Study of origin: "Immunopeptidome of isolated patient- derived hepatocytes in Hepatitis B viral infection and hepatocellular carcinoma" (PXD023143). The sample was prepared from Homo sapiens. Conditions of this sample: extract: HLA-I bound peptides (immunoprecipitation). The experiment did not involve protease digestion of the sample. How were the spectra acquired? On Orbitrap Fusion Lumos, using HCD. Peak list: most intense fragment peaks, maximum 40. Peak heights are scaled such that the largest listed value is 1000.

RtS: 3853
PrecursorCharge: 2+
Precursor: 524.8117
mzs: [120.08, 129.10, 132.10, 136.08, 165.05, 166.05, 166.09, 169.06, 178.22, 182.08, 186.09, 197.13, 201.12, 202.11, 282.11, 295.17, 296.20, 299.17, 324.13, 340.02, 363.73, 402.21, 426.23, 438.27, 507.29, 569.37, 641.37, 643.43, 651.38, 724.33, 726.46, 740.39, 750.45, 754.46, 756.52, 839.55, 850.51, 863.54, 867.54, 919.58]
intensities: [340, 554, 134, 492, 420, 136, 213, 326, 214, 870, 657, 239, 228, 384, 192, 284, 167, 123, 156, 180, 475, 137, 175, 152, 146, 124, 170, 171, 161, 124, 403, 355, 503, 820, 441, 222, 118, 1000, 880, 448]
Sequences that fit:
1. GQLVRSILY: 99%
Formula: C48H81N13O13
Calculated mass: 1047.6077 Da
Backbone bonds with an ion: 6 of 8
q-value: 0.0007
Protein: Polyamine-transporting ATPase 13A3 (ATP13A3, Q9H7F0)
Organism: Homo sapiens
Stretches of unproven order: G1-Q2, R5-S6
Fragment matches:
mz,ion
863.54,y7
867.54,b8
182.08,y1
754.46,b7
186.09,b2
750.45,y6
136.08,immonium Y
726.46,a7
169.06,b2-NH3
295.17,y2
201.12,internal SI
839.55,a8
641.37,b6
651.38,y5
299.17,b3
850.51,b8-NH3